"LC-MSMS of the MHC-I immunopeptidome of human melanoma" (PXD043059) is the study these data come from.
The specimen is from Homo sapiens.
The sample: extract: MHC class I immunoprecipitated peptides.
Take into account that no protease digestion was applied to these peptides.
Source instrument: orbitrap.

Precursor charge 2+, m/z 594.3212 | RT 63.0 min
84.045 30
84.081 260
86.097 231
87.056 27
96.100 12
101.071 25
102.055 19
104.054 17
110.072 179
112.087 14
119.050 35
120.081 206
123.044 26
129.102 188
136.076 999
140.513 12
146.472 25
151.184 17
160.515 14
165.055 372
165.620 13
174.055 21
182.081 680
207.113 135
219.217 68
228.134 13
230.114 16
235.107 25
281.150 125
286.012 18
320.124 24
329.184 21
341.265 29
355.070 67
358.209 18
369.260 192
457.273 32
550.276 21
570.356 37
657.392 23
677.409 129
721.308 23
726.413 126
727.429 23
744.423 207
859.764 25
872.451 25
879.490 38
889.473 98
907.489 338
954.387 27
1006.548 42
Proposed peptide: KTQVLSSYVY, almost certain
Modified residues: none | Monoisotopic mass: 1186.6234 Da | Precursor error: +3.8 ppm | Explained intensity: 62% | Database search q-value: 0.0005 | Source protein: Deoxyribonuclease-1-like 1 (DNASE1L1, P49184) | Position in protein: 107-116 | Species: Homo sapiens
Labelled peaks: [(182.081, "y1"), (281.150, "y2"), (358.209, "b3"), (457.273, "b4"), (570.356, "b5"), (657.392, "b6"), (744.423, "b7"), (907.489, "b8"), (1006.548, "b9"), (726.413, "b7-H2O"), (889.473, "b8-H2O"), (879.490, "a8"), (228.134, "int. QV"), (230.114, "int. TQ"), (329.184, "int. TQV"), (84.045, "imm. Q-NH3"), (84.081, "imm. K-NH3"), (86.097, "imm. L/I"), (101.071, "imm. Q"), (136.076, "imm. Y")]